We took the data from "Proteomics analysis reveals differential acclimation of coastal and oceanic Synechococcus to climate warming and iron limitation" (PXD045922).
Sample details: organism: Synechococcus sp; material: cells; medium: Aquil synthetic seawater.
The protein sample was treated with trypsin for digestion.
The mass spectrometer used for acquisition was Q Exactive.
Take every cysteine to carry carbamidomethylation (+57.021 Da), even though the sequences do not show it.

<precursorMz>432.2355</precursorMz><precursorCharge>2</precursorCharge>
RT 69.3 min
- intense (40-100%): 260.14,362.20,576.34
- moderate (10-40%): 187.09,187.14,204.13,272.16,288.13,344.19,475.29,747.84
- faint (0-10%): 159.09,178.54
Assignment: TWTLGTGK, near certain
Modified residues: none
Formula: C39H62N10O12
Precursor error: +1.8 ppm
Bonds covered: 4 of 7
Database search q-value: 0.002
Neutral mass: 862.456 Da
Stretches of unproven order: T1-W2, G5-T6, G7-K8
Peaks accounted for: y2 (204.13); y4 (362.20); y5 (475.29); y6 (576.34); b2 (288.13); y4-18 (344.19); a2 (260.14); int(TLG) (272.16); immonium W (159.09)